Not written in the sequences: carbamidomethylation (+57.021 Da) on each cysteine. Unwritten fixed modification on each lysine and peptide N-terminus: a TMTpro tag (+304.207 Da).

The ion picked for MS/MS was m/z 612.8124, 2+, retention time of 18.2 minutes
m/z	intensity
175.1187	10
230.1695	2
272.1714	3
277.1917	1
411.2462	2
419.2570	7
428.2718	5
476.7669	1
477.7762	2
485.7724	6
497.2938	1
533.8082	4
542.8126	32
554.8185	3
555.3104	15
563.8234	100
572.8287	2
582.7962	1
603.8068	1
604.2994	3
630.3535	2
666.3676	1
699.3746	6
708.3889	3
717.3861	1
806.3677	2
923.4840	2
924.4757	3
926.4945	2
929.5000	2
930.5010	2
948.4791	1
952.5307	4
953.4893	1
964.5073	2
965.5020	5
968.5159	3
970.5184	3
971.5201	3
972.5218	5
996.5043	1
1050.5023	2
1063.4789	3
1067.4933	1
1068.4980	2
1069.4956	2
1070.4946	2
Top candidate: NPNS[+79.9663]PRR
How sure: 95%
Calculated monoisotopic mass: 1223.6097 Da | Error: +0.5 ppm | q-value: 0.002 | Protein: Ataxin-7-like protein 3 (ATXN7L3, Q14CW9) | Protein's organism: Homo sapiens | Measured neutral mass: 1223.610 Da | Order taken from the database: P2-N3, P5-R6
Ions assigned:
y1+	175.1187
y3-NH3+	411.2462
b1+	419.2570
y3+	428.2718
b6-H3PO4++	476.7669
y4-H3PO4+	497.2938
precursor-H3PO4++	563.8234
precursor-H2O++	603.8068
precursor-NH3++	604.2994
b3+	630.3535
b4-H3PO4+	699.3746
y6-H3PO4+	708.3889
y6+	806.3677
b6-H3PO4+	952.5307
b6+	1050.5023

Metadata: Taxon: Homo sapiens. Experimental condition: run type: fraction series; extract: Fe-NTA phosphopeptide enrichment; fraction: 21. Protein digestion was performed with trypsin. Precursors were fragmented using HCD; instrument: Orbitrap Ascend.